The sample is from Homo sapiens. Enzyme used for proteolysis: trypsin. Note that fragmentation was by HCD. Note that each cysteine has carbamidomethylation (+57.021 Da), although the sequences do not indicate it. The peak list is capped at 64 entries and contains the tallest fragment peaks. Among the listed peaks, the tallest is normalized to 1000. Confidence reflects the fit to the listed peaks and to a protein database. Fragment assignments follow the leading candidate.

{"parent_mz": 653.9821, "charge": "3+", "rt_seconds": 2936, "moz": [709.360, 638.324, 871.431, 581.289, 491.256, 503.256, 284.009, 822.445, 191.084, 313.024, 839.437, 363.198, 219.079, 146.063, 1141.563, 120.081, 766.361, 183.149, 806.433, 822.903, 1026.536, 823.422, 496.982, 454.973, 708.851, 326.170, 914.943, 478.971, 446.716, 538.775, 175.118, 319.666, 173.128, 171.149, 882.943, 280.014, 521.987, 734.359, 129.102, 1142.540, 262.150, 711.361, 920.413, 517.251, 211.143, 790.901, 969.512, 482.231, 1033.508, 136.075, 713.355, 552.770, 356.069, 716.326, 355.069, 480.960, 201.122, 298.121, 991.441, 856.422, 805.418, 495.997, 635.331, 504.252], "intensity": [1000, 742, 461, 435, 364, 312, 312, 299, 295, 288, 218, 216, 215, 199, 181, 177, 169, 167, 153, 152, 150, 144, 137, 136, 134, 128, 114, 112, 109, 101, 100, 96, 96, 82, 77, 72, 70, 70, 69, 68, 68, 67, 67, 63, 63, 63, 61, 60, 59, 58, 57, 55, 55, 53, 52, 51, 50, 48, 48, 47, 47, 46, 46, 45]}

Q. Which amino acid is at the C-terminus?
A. R = arginine.

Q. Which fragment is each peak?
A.
y1 175.118
y2 262.150
y3 363.198
y4 491.256
y5 638.324
y5²⁺ 319.666
y6 709.360
y7 822.445
y8 969.512
y9 1026.536
y10 1141.563
y11²⁺ 635.331
y12²⁺ 708.851
y13²⁺ 766.361
y14²⁺ 822.903
y15²⁺ 871.431
y15³⁺ 581.289
y16²⁺ 914.943
b2 219.079
y7-NH3 805.418
y13-CH4SO²⁺ 734.359
y14-CH4SO²⁺ 790.901
y15-CH4SO²⁺ 839.437
y16-CH4SO²⁺ 882.943
b3-H2O 298.121
a2 191.084
internal PL-CO 183.149
internal PL 211.143
internal PLD 326.170
internal PLDM[+15.9949]KD 716.326
imm(F) 120.081

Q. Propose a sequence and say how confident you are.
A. MSPLDM[+15.9949]KDGFLAFQTSR, 0.99